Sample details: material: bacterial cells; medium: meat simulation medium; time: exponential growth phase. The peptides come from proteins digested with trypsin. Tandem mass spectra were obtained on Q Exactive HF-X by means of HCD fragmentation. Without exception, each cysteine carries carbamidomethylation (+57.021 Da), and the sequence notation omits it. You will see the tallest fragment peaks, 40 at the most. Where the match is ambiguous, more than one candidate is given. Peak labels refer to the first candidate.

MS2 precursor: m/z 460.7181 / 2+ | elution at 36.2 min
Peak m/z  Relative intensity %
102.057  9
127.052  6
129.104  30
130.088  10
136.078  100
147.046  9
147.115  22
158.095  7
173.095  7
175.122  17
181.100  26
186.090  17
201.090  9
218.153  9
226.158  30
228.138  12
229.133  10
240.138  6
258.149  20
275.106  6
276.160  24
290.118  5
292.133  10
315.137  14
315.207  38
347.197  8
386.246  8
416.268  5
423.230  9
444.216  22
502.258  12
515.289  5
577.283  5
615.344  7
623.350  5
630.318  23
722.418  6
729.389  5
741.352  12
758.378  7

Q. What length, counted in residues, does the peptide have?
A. Length: 7 residues.

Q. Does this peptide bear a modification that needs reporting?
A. No reportable modification.

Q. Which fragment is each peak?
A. 147.115 [y1] | 276.160 [y2] | 423.230 [y3] | 130.088 [y1-NH3] | 258.149 [y2-H2O] | 136.078 [immonium Y]

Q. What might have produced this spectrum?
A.
1. GNYYFEK [0.85]

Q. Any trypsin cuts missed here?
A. No.

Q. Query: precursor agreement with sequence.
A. Calculated m/z: 460.7111; error: +15.3 ppm.